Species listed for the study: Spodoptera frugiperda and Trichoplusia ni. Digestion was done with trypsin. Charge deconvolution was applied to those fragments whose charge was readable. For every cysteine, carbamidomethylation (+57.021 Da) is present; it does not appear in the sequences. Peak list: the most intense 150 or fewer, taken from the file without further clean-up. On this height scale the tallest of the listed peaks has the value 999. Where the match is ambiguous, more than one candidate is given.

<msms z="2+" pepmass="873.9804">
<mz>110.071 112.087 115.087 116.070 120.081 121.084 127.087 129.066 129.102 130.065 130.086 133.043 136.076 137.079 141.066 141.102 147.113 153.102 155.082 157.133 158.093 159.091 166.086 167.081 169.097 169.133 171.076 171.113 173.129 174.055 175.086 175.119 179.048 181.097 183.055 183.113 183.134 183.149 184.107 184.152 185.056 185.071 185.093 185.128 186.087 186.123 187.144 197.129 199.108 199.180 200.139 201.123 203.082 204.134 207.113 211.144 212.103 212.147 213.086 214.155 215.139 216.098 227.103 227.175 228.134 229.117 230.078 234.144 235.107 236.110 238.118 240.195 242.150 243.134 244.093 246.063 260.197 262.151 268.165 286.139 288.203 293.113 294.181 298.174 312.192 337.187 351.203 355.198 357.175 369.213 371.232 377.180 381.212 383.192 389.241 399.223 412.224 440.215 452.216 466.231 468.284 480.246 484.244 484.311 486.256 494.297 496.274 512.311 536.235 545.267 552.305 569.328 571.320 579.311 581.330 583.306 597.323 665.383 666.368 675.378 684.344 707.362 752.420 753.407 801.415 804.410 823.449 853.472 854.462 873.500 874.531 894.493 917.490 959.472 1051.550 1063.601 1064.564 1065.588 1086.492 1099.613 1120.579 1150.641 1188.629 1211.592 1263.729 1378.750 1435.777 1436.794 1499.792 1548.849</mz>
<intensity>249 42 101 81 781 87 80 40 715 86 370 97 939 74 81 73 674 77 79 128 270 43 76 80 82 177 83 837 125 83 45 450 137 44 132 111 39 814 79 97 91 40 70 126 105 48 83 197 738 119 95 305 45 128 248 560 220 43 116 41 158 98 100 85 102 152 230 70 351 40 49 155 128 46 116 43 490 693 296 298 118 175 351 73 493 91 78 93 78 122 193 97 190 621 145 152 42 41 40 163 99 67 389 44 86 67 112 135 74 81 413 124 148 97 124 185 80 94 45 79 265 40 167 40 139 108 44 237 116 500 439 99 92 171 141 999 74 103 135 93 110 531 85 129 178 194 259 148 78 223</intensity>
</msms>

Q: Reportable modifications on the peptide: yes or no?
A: No, there is none to report.

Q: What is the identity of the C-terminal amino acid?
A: The residue is lysine (K).

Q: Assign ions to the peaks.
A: 147.113 is y1 +K; 260.197 is y2 +L; 389.241 is y3 +E; 552.305 is y4 +Y; 665.383 is y5 +L; 752.420 is y6 +S; 853.472 is y7 +T; 1063.601 is y9 +PI; 1150.641 is y10 +S; 1263.729 is y11 +L; 1378.750 is y12 +D; 1435.777 is y13 +G; 1548.849 is y14 +L; 823.449 is y15^2 +P; 199.108 is b2 +TP; 312.192 is b3 +L; 369.213 is b4 +G; 484.244 is b5 +D; 597.323 is b6 +L; 684.344 is b7 +S; 894.493 is b9 +PI; 129.102 is y1-18; 130.086 is y1-17; 371.232 is y3-18; 181.097 is b2-18; 294.181 is b3-18; 351.203 is b4-18; 466.231 is b5-18; 579.311 is b6-18; 1064.564 is b11-18; 171.113 is a2; 569.328 is a6; 167.081 is int. SP-18; 173.129 is int. LS-28; 183.113 is int. LS-18; 183.149 is int. PL-28; 185.093 is int. SP; 187.144 is int. IT-28; 197.129 is int. IT-18; 201.123 is int. LS; 211.144 is int. PL; 215.139 is int. IT; 229.117 is int. DL; 243.134 is int. EL; 268.165 is int. PLG; 286.139 is int. LGD; 293.113 is int. YE; 298.174 is int. LSP; 383.192 is int. PLGD; 399.223 is int. LGDL; 496.274 is int. PLGDL; 512.311 is int. PITSL; 583.306 is int. PLGDLS; 136.076 is immonium Y; 137.079 is immonium Y M+1; 184.152 is int. PL-28 M+1; 212.147 is int. PL M+1

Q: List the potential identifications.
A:
- TPLGDLSPITSLYELK [0.99]

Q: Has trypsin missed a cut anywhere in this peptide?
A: Missed sites: 0.